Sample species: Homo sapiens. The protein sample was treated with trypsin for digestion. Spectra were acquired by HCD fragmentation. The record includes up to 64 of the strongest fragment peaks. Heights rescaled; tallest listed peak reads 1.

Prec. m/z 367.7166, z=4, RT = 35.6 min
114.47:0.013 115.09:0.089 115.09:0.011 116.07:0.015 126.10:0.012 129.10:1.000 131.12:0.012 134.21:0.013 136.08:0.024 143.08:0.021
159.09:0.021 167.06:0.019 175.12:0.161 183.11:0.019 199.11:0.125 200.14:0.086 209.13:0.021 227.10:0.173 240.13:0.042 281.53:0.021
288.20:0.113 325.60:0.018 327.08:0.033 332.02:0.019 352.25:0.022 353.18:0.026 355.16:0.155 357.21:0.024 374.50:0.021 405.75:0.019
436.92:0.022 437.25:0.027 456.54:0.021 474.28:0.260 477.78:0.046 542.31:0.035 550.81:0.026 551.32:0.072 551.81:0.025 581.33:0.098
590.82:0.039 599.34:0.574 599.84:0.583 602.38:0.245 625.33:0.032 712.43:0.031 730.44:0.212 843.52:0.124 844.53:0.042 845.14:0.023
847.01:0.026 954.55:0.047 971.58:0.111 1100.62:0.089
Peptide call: AAKPEQIQKWIR, probability 0.99
Formula: C67H110N20O17
Precursor error: +1.0 ppm
Protein match: Serine/threonine-protein kinase VRK1 (VRK1, Q99986)
Species: Homo sapiens
Ions assigned: 115.09 is a2, 143.08 is b2, 159.09 is imm(W), 175.12 is y1, 199.11 is int PE-CO, 200.14 is int AK, 227.10 is int PE, 240.13 is b5-H2O++, 288.20 is y2, 355.16 is int PEQ, 357.21 is y5-NH3++, 474.28 is y3, 477.78 is y7-NH3++, 542.31 is y8-NH3++, 550.81 is y8++, 590.82 is b10++, 599.34 is y9++, 599.84 is y9++ 13C, 602.38 is y4, 625.33 is b6, 730.44 is y5, 843.52 is y6, 954.55 is y7-NH3, 971.58 is y7, 1100.62 is y8